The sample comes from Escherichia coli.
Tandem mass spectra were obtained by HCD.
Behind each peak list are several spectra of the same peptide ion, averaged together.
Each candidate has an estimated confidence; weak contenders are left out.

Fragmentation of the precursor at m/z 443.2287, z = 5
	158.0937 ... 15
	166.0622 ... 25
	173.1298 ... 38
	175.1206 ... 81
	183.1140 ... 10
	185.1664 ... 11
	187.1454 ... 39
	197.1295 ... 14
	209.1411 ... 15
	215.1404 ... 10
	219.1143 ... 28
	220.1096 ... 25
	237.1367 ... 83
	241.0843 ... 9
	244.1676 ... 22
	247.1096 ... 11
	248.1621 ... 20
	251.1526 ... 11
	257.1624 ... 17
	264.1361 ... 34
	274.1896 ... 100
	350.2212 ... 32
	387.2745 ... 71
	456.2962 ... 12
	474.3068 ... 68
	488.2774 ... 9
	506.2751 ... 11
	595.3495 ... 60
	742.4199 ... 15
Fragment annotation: 175.1206 -> y(1), 274.1896 -> y(2), 387.2745 -> y(3), 474.3068 -> y(4), 237.1367 -> b(2), 350.2212 -> b(3), 158.0937 -> y(1)-17, 257.1624 -> y(2)-17, 456.2962 -> y(4)-18, 506.2751 -> b(5)-18, 209.1411 -> a(2), 251.1526 -> int(HL)
Top hit: VHLSSYFSHHTAEELSLVR, strong
PTMs: none; Formula: C99H150N28O30; Calculated mass: 2211.1073 Da; Matched intensity: 58%; Bond coverage: 6 of 18; Protein: Nitrite reductase (NADH) large subunit (nirB, P08201); Stretches of unproven order: V1-H2, S4-L15